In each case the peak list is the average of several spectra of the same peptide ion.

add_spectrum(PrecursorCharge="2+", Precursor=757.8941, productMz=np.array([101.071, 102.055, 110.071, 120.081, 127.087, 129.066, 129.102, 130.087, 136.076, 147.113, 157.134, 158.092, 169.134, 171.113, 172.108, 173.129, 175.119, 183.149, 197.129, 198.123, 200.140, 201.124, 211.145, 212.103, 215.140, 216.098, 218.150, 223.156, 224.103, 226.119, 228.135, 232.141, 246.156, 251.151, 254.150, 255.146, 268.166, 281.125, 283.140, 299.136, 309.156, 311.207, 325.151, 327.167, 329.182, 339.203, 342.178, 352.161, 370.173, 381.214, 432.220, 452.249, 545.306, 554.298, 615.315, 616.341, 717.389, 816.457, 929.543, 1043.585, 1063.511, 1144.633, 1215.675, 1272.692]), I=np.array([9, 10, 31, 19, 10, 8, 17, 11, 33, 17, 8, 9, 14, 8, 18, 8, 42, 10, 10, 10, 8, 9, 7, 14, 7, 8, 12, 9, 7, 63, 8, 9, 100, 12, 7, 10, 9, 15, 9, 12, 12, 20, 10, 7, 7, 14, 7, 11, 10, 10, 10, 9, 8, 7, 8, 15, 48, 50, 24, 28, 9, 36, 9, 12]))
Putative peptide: SGPGATN[Deamidated]LVTAIADAR
Chance of being right: 0.99
Other possibilities: none in contention
Backbone bonds with an ion: 10 of 15
Organism: Escherichia coli
Residues the ladder does not order: S1-G4, T6-N7, A13-D14
Interpreted peaks:
m/z 175.119: y1
m/z 246.156: y2
m/z 432.220: y4
m/z 545.306: y5
m/z 616.341: y6
m/z 717.389: y7
m/z 816.457: y8
m/z 929.543: y9
m/z 299.136: b4
m/z 370.173: b5
m/z 158.092: y1-NH3
m/z 224.103: b3-H2O
m/z 281.125: b4-H2O
m/z 352.161: b5-H2O
m/z 342.178: a5
m/z 212.103: internal GPG
m/z 226.119: internal PGA
m/z 283.140: internal GPGA
m/z 327.167: internal PGAT

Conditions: Species: Escherichia coli. Precursors were fragmented using HCD.